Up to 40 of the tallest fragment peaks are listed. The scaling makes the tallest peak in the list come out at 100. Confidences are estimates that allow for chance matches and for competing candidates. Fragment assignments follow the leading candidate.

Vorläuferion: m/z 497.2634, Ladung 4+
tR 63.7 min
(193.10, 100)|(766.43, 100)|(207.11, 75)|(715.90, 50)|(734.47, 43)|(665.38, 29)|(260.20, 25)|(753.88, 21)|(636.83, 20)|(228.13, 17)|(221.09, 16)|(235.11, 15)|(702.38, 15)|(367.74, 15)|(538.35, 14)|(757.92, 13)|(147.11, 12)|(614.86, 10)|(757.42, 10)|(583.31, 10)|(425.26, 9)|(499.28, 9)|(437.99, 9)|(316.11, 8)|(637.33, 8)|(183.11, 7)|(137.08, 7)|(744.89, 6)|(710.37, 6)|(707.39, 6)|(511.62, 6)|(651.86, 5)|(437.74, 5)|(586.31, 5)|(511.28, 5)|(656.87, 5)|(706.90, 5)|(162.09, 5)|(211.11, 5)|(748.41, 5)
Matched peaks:
mz,ion
147.11,y1 +K
260.20,y2 +I
614.86,y10^2
665.38,y11^2 +T
715.90,y12^2 +T
766.43,y13^2 +T
511.28,y13^3
221.09,b2 +GY
656.87,y11-NH3^2
706.90,y12-H2O^2
707.39,y12-NH3^2
757.42,y13-H2O^2
757.92,y13-NH3^2
193.10,a2
207.11,int. SF-CO
235.11,int. SF
Top candidate: GYSFTTTAEREIVRDIK - 90%
Monoisotopic mass: 1985.0218 Da
Backbone bonds with an ion: 7 of 16
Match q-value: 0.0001
Measured neutral mass: 1985.024 Da
Order not shown by the fragments: G1-Y2, S3-F4, A8-D15

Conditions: Organisms in this study: Homo sapiens and Mus musculus. Sample conditions: material: fetal cortex; time: third trimester; extract: postsynaptic density fraction. The proteins were cleaved with trypsin. Instrument: Q Exactive; fragmentation: HCD.